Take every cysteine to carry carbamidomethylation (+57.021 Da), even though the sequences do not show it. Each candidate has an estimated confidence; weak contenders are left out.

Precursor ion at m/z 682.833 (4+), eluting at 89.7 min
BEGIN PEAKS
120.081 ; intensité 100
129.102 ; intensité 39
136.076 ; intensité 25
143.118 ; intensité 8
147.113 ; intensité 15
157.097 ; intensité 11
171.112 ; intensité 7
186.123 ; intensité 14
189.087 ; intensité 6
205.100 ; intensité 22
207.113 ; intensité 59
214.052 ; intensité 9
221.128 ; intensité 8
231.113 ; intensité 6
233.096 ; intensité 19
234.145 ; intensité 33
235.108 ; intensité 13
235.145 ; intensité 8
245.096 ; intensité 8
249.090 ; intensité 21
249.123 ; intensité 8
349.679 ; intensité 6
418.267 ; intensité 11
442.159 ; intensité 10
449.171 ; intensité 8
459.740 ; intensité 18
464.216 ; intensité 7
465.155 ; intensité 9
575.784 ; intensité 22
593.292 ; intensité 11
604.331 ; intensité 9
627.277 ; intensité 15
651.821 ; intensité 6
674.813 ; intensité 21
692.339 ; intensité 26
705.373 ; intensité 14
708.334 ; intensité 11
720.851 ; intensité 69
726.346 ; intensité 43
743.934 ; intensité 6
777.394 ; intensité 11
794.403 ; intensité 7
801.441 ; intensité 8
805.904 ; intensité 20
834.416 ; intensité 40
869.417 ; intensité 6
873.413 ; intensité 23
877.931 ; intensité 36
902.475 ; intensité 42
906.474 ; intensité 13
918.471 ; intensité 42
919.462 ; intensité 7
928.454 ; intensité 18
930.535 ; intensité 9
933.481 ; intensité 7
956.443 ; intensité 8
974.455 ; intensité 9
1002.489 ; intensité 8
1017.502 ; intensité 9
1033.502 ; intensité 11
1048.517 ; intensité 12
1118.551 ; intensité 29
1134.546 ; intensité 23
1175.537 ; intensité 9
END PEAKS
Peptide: GKYDYVFTSGGIGPTHDDITADAISK (99%)
Mods: none; Chemical formula: C121H182N30O42; Calculated monoisotopic mass: 2727.3028 Da; Intensity explained: 60%; Backbone bonds with an ion: 19 of 25; Order not fixed by the main ion series: G1-K2, Y3-D4, P14-T15, D18-I19, A21-D22, A23-I24
Peaks accounted for:
  120.081 imm F
  129.102 y1-H2O
  136.076 imm Y
  143.118 int. GI-CO
  147.113 y1
  171.112 int. GI
  186.123 b2
  189.087 int. TS
  221.128 int. FT-CO
  231.113 int. FT-H2O
  234.145 y2
  249.123 int. FT
  418.267 y4
  442.159 int. YDY
  464.216 b4
  593.292 y11²⁺
  604.331 y6
  627.277 b5
  692.339 y13²⁺
  705.373 y7
  708.334 b6-H2O
  720.851 y14²⁺
  726.346 b6
  777.394 y15²⁺
  801.441 y8-NH3
  805.904 y16²⁺
  834.416 y17²⁺
  869.417 y18-NH3²⁺
  873.413 b7
  877.931 y18²⁺
  928.454 y19²⁺
  933.481 y9
  956.443 b8-H2O
  974.455 b8
  1048.517 y10
  1175.537 b11
Likely interfering peptide: TMTDPLGDM[Oxidation]LTR [z=2] - b2 233.096, b4 449.171, y8 918.471, y9 1033.502, y10 1134.546

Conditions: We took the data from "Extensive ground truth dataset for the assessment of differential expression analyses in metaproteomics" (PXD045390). Protease for the digest: trypsin. MS/MS on Orbitrap Exploris 480, fragmentation by HCD.